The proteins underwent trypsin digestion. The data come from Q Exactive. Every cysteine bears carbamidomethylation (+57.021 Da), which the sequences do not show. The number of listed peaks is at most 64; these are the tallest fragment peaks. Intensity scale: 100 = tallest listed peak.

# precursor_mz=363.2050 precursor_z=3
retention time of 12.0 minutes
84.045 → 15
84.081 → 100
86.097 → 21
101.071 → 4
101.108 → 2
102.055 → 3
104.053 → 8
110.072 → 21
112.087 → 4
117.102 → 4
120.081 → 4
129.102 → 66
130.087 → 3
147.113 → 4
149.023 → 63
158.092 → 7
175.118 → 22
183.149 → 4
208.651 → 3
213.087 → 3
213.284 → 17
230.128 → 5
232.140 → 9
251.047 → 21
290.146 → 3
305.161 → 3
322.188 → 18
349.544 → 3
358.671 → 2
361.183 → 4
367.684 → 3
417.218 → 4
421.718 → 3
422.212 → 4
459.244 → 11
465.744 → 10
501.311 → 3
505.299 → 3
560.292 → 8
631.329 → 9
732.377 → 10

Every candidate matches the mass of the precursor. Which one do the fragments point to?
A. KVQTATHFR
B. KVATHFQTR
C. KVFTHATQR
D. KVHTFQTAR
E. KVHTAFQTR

The answer is KVQTATHFR, option A. How many b and y ions does each candidate match? 7 for A, 1 for B, 1 for C, 1 for D and 1 for E.

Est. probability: 99%
Marked peaks:
Imm-Q-NH3	84.05
Imm-K-NH3	84.08
Imm-Q	101.07
a1	101.11
Imm-H	110.07
Imm-R-NH3	112.09
Imm-F	120.08
y1-NH3	158.09
y1	175.12
y3++	230.13
y2-NH3	305.16
y2	322.19
y7-H2O++	421.72
y7-NH3++	422.21
y3	459.24
y4	560.29
y5	631.33
y6	732.38